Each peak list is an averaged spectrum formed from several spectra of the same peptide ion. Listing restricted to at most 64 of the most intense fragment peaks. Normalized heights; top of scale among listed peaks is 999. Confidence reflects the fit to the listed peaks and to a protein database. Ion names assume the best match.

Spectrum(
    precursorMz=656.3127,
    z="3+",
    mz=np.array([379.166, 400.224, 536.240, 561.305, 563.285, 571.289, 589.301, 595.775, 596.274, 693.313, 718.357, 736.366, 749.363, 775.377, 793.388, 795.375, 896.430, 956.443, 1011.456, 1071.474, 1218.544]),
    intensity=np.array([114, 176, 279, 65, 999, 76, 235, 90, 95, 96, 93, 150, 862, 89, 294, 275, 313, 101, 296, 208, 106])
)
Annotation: 379.166 [b4]; 400.224 [y3]; 536.240 [b10^2+]; 561.305 [a6]; 563.285 [y4]; 571.289 [b6-18]; 589.301 [b6]; 693.313 [internal PLFGYD]; 718.357 [b7-18]; 736.366 [b7]; 749.363 [y5]; 775.377 [b8-18]; 793.388 [b8]; 896.430 [y6]; 956.443 [b9]; 1011.456 [y7]; 1071.474 [b10]; 1218.544 [b11]
Rank 1: PGHSPLFGYDFWYQPR [0.99]
Theoretical neutral mass: 1965.9162 Da; Stretches of unproven order: P1-S4, P5-L6, Q14-R16

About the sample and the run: Biological source: Zea mays. Fragmentation type: CID.